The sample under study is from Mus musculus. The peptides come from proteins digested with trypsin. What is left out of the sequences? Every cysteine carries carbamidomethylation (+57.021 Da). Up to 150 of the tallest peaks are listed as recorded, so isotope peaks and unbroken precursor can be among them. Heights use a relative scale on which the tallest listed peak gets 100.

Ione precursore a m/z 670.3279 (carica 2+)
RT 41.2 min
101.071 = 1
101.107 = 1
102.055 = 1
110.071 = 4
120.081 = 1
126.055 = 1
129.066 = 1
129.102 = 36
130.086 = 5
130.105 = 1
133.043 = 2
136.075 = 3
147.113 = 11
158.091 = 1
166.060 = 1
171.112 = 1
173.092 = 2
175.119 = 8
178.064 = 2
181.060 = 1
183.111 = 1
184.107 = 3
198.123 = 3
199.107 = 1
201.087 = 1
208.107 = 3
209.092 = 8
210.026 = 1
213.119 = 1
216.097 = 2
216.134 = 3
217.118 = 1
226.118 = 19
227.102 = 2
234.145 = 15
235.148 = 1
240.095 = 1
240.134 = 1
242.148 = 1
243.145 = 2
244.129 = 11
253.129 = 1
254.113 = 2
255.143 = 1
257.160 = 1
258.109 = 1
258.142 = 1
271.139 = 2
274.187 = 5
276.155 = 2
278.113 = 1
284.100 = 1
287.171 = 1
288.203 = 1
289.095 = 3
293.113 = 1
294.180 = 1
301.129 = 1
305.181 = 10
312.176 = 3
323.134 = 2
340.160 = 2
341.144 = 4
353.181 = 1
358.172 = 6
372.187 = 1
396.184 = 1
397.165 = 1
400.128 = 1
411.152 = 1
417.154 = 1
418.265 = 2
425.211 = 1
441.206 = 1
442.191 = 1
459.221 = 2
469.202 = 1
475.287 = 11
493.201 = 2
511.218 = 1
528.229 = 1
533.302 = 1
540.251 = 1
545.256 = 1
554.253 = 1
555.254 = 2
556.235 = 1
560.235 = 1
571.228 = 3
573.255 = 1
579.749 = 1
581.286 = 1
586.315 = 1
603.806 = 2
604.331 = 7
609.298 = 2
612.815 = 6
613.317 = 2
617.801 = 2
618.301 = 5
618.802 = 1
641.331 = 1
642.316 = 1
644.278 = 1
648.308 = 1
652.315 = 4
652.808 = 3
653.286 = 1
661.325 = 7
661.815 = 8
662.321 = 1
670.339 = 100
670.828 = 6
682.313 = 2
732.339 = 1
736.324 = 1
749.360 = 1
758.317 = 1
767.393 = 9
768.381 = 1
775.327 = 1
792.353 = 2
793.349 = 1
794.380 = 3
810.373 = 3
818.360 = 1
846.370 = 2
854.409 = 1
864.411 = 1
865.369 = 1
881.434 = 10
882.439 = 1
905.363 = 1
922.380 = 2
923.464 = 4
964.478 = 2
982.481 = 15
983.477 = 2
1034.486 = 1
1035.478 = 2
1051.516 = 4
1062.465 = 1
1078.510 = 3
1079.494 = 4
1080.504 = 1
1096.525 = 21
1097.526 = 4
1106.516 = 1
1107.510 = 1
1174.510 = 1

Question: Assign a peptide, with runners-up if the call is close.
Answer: DKNTNYEGLASK
Confidence: very strong

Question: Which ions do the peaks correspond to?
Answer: 129.102 (y1-H2O) | 1096.525 (y10) | 226.118 (b2-H2O) | 982.481 (y9) | 234.145 (y2) | 147.113 (y1) | 475.287 (y5) | 244.129 (b2) | 305.181 (y3) | 881.434 (y8) | 767.393 (y7) | 661.815 (precursor-NH3++) | 604.331 (y6) | 661.325 (precursor-H2O++) | 612.815 (y11++) | 358.172 (b3) | 130.086 (y1-NH3) | 1097.526 (y10 isotope) | 341.144 (b3-NH3) | 1079.494 (y10-NH3) | 1078.510 (y10-H2O) | 216.134 (a2) | 136.075 (imm. Y) | 340.160 (b3-H2O) | 983.477 (y9 isotope) | 216.097 (int. NT) | 243.145 (int. KN) | 613.317 (y11++ isotope) | 418.265 (y4) | 603.806 (y11-H2O++) | 964.478 (y9-H2O) | 555.254 (b5-H2O) | 227.102 (b2-NH3) | 459.221 (b4) | 1035.478 (b9) | 493.201 (int. NTNY) | 922.380 (b8) | 865.369 (b7) | 882.439 (y8 isotope) | 242.148 (int. GLA) | 101.107 (imm. K) | 662.321 (precursor-NH3++ isotope) | 102.055 (imm. E) | 864.411 (y8-NH3) | 586.315 (y6-H2O) | 1106.516 (b10) | 278.113 (int. NY) | 441.206 (b4-H2O) | 171.112 (int. GL) | 1080.504 (y10-NH3 isotope) | 556.235 (b5-NH3) | 287.171 (y3-H2O) | 130.105 (y1-H2O isotope) | 736.324 (b6) | 905.363 (b8-NH3) | 540.251 (y10-NH3++) | 293.113 (int. YE) | 442.191 (b4-NH3) | 1107.510 (b10 isotope) | 235.148 (y2 isotope) | 217.118 (y2-NH3)

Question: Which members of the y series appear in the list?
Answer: y1, y2, y3, y4, y5, y6, y7, y8, y9, y10 and y11.

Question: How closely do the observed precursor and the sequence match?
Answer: The calculated m/z is 670.3281, so the error is -0.2 ppm.

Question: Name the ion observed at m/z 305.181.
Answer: The signal at m/z 305.181 is annotated y3: the last 3 residues (ASK), charge 1+.